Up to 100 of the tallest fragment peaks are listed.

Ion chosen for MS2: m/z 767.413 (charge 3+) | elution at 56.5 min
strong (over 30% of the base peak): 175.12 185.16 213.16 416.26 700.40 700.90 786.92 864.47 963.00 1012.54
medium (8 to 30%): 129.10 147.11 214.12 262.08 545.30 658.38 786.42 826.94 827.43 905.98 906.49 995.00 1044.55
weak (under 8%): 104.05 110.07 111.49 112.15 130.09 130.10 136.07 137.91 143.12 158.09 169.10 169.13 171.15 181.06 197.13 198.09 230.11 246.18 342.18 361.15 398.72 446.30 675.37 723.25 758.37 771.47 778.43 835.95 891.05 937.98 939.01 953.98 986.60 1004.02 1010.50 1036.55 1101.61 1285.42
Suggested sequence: IVVNM[Oxidation]GVGDAARDSKLIEGAIR
Certainty: almost certain
Share of listed intensity explained: 73%
Bond coverage: 14 of 21
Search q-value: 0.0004
Protein: Large ribosomal subunit protein uL5 (rplE, Q9L0C8)
Residues: 39-60
Precursor neutral mass: 2299.217 Da
Residues whose order the peaks leave open: I1-V2, V7-G8, A10-R12, S14-K15, G19-I21
Explained peaks:
* 104.05 = Imm-M
* 158.09 = y1-NH3
* 175.12 = y1
* 185.16 = a2
* 213.16 = b2
* 214.12 = internal-VN
* 262.08 = internal-NM[Oxidation]
* 361.15 = internal-VNM[Oxidation]
* 416.26 = y4
* 545.30 = y5
* 658.38 = y6
* 700.40 = y13++
* 700.90 = y13++ M+1
* 771.47 = y7
* 786.42 = b8
* 826.94 = y16-H2O++
* 827.43 = y16-NH3++
* 835.95 = y16++
* 864.47 = y17++
* 905.98 = y18-CH4SO++
* 906.49 = y18-CH4SO++ M+1
* 937.98 = y18++
* 963.00 = b19-NH3++
* 986.60 = y9
* 995.00 = y19++
* 1012.54 = y20-CH4SO++
* 1044.55 = y20++
* 1101.61 = y10

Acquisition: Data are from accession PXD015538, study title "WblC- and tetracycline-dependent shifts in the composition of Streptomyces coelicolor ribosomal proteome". The sample derives from Streptomyces coelicolor A3(2). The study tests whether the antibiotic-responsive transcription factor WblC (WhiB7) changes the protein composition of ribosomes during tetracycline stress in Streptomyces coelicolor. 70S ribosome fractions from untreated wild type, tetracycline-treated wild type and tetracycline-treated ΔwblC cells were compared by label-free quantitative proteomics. Sample details: strain: A3(2); material: 70S ribosome fraction; genotype: wblC deletion mutant; treatment: tetracycline; dose: 0.25 µg/ml; time: 2 h. Digested with trypsin. Instrument: Q Exactive, HCD.